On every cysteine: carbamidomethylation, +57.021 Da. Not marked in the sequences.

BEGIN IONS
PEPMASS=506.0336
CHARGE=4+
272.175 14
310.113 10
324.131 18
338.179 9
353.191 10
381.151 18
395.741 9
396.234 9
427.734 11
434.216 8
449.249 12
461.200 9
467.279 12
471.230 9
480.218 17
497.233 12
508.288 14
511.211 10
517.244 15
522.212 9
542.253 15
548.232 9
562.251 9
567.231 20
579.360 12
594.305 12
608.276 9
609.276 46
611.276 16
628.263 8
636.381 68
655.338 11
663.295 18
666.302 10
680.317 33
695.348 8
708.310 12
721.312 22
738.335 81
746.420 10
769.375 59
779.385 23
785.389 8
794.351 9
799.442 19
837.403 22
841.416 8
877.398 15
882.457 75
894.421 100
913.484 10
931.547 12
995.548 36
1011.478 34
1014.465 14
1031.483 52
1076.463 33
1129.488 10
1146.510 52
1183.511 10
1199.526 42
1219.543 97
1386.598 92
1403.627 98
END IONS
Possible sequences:
1) IRM(+15.99)THNLLLNYGLYRK (confidence 99%)
Formula: C91H149N27O23S | Precursor error: +0.6 ppm | Matched intensity: 20% | Bonds covered: 8 of 15 | Observed mass: 2020.105 Da
Fragment ions:
- b7, 882.457
- y5, 636.381
- b6, 769.375
- b8, 995.548
- y6, 799.442
- b8-CH4SO, 931.547
- y3-NH3, 449.249
- y4, 579.360
- b5, 655.338
- y7, 913.484

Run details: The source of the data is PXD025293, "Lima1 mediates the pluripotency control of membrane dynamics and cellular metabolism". Source organism: Mus musculus. The sample: treatment: proximity-dependent biotinylation of Lima1 interactors; extract: anti-biotin antibody enrichment of biotinylated peptides. Digestion enzyme: trypsin. The data come from timsTOF Pro. Where isotope peaks gave a fragment's charge, it was converted to its singly charged m/z.